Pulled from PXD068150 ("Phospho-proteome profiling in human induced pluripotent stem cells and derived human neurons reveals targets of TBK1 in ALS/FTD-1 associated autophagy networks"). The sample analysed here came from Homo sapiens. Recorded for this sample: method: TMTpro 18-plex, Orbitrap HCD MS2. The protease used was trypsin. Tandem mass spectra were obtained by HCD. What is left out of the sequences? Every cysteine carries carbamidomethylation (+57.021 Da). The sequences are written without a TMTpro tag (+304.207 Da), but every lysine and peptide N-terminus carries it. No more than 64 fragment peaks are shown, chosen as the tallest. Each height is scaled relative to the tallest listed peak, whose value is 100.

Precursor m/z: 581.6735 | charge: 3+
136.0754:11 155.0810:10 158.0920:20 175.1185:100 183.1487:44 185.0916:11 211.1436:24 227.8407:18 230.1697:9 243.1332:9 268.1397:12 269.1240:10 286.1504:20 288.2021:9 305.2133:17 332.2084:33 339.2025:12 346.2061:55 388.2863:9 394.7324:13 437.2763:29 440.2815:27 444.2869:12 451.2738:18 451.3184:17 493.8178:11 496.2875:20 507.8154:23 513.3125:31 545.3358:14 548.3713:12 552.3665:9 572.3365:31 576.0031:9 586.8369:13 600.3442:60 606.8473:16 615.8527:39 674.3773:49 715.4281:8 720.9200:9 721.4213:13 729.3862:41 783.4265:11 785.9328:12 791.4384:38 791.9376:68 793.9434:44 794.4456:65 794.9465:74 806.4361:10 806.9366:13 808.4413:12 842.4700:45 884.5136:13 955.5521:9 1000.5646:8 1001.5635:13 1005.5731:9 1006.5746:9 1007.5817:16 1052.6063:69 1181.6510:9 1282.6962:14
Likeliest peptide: RTEPILESPLQR
Probability correct: 99%
Elemental formula: C70[13C]7H132N20[15N]2O23 | Calculated mass: 1742.0011 Da | Precursor error: -1.4 ppm | Explained intensity: 56% | Cleavages seen: 10 of 11 | From protein: TRAF2 and NCK-interacting protein kinase (TNIK, Q9UKE5) | Residues: 713-724 | Protein's organism: Homo sapiens
Explained peaks:
175.1185	y1
1052.6063	y9
600.3442	y5
346.2061	b3^2
674.3773	b3-17
842.4700	y7
183.1487	int PI-28
729.3862	y6
615.8527	b8^2
572.3365	b7^2
513.3125	y4
211.1436	int PI
507.8154	b6^2
496.2875	y4-17
158.0920	y1-17
286.1504	y2-17
451.2738	b5^2
305.2133	cleaved tag
606.8473	b8-18^2
545.3358	b2-17
1282.6962	y11
394.7324	b4^2
884.5136	b5-17
721.4213	b10^2+i
339.2025	int PLQ
185.0916	int SP
576.0031	parent-17^3
720.9200	b10^2
243.1332	int LE
1181.6510	y10
955.5521	y8